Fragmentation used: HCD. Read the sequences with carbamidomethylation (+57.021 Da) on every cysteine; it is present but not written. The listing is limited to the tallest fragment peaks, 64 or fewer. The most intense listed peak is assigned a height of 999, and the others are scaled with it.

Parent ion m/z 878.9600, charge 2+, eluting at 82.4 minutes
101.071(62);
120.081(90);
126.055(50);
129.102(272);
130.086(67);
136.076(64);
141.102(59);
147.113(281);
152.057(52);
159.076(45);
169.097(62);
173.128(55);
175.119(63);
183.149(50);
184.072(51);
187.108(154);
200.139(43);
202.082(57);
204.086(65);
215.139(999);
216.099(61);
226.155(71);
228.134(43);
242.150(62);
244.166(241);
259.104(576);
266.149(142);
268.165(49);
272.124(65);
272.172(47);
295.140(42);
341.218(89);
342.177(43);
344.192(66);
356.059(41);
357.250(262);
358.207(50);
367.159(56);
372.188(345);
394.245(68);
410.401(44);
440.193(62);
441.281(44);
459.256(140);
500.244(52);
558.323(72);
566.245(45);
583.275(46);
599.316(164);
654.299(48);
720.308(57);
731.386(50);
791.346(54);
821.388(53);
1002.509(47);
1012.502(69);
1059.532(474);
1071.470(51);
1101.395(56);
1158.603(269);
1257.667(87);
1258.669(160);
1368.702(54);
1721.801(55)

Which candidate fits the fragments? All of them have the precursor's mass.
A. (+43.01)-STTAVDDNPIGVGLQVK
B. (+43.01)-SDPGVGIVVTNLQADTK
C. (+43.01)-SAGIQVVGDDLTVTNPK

Candidate C.

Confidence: confident
Ions assigned:
- 101.07: immonium Q
- 129.10: y1-H2O
- 130.09: y1-NH3
- 147.11: y1
- 184.07: b2-H2O
- 200.14: internal QV-CO
- 202.08: b2
- 215.14: internal LT
- 216.10: internal TN
- 226.16: y2-H2O
- 228.13: internal QV
- 242.15: internal IQ
- 244.17: y2
- 259.10: b3
- 272.12: internal VGD
- 341.22: internal IQV
- 344.19: a4
- 358.21: y3
- 372.19: b4
- 459.26: y4
- 500.24: b5
- 558.32: y5
- 599.32: b6
- 1002.51: y9
- 1059.53: y10
- 1158.60: y11
- 1257.67: y12
- 1368.70: y13-NH3